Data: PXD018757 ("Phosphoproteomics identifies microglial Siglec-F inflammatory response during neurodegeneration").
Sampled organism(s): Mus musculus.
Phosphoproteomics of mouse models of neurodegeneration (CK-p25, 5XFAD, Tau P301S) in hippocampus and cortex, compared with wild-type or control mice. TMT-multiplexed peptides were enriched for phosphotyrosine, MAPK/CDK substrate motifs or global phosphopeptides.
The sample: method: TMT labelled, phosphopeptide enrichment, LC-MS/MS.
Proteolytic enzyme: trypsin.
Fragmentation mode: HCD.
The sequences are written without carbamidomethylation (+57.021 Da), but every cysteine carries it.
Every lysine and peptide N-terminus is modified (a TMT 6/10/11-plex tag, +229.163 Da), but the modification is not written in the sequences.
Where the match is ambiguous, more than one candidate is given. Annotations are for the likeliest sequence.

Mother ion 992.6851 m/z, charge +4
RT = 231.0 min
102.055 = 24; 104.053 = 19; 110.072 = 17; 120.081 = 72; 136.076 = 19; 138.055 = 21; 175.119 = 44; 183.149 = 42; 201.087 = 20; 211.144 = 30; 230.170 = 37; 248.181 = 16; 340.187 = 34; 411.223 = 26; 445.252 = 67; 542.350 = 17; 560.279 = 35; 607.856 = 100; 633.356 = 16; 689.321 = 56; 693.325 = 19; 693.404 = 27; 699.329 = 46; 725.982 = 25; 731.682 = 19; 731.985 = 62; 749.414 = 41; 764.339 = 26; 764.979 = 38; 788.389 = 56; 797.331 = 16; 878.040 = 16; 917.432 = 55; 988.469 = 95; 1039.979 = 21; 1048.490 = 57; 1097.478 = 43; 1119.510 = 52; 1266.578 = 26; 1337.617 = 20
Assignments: 175.119 y1 +R; 445.252 y4 +QAA; 560.279 y5 +D; 689.321 y6 +E; 788.389 y7 +V; 917.432 y8 +E; 988.469 y9 +A; 1119.510 y10 +M; 1266.578 y11 +F; 1337.617 y12 +A; 633.356 b3 +QQF; 607.856 b6++ +HSK; 749.414 b9++ +PAD; 1097.478 b15-H3PO4++; 183.149 internal PL-CO; 201.087 internal EA; 211.144 internal PL; 340.187 internal PLE; 411.223 internal PLEA; 542.350 internal SKP; 102.055 immonium E; 104.053 immonium M; 110.072 immonium H; 120.081 immonium F; 230.170 intact tag
Match: QQFHSKPADS[Phospho]DS[Phospho]DDDPLEAFMAEVEDQAAR - very high
Mods: phosphorylation on S10 and phosphorylation on S12
Chemical formula: C156[13C]8H251N41[15N]2O65P2S
Share of listed intensity explained: 71%
Backbone bonds with an ion: 13 of 29
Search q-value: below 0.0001
Protein match: ATP-dependent RNA helicase DDX42 (Ddx42, Q810A7)
Location: 100-129